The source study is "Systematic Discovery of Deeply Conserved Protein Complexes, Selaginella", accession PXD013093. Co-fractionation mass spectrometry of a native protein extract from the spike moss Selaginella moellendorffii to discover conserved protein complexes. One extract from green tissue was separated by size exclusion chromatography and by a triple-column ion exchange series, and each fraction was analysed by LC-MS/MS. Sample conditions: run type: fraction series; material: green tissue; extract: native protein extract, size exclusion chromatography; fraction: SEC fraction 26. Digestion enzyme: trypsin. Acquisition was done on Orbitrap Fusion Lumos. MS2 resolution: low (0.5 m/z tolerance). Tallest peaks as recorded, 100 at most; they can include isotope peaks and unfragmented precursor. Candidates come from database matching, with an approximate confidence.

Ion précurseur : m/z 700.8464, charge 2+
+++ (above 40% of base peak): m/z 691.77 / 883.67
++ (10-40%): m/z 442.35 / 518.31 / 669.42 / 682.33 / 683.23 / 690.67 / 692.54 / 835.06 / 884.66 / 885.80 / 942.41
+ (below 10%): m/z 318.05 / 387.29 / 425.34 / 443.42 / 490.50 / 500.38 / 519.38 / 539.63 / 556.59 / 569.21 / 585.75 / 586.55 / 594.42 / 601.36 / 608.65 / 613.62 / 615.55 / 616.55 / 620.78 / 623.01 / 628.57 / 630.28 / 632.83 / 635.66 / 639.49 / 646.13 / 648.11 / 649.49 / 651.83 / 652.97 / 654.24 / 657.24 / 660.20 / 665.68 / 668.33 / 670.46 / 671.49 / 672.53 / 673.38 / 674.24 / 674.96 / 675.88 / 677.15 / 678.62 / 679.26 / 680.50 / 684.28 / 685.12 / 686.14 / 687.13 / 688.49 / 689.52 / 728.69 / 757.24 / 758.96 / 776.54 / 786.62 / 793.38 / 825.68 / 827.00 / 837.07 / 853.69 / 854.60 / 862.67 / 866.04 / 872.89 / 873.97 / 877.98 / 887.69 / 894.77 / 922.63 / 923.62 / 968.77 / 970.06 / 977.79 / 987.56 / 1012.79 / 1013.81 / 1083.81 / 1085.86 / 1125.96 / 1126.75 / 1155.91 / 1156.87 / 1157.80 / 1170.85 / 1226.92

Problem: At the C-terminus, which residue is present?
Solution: Arginine (R).

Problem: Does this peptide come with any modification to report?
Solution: No reportable modification.

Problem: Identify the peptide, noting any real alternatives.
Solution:
1) VMSAEPPDVTQAR, probability 0.99

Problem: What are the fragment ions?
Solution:
m/z 786.62: y7
m/z 883.67: y8 +P
m/z 442.35: y8++
m/z 518.31: b5
m/z 615.55: b6 +P
m/z 672.53: y6-NH3
m/z 500.38: b5-H2O
m/z 691.77: p-H2O++
m/z 519.38: b5 13C
m/z 673.38: y6-NH3 13C
m/z 884.66: y8 13C

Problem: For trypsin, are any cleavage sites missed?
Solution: None.

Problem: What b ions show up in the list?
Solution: b5 and b6.

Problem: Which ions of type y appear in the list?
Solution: y7 and y8.